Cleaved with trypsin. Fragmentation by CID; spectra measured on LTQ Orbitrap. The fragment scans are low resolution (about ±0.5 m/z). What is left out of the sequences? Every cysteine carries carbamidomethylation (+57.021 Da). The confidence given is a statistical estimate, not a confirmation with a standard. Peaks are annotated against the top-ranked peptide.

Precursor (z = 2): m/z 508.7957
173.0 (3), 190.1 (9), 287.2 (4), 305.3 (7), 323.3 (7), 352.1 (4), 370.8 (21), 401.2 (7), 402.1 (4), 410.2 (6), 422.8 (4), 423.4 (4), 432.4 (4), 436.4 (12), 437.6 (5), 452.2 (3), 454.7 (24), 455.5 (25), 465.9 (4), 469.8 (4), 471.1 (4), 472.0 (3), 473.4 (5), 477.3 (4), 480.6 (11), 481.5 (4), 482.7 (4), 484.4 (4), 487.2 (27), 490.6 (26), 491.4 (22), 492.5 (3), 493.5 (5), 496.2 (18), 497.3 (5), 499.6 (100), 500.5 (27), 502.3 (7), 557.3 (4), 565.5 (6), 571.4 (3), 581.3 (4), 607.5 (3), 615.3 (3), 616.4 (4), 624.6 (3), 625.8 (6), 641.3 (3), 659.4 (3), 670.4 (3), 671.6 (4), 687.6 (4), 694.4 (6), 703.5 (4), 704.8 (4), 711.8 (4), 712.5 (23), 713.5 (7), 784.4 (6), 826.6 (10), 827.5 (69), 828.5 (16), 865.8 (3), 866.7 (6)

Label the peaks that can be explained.
323.3 y3 | 436.4 y4 | 565.5 y5 | 712.5 y6 | 827.5 y7 | 480.6 y8++ | 190.1 b2 | 452.2 b4 | 581.3 b5 | 287.2 b3-H2O | 499.6 precursor-H2O++ | 437.6 y4 isotope | 713.5 y6 isotope | 828.5 y7 isotope

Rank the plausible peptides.
GK(+4)DFEITAK(+4) 99%

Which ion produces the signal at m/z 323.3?
mz=323.3; ion=y3; description=the last 3 residues (TAK), charge 1+

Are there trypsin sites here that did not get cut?
No missed sites.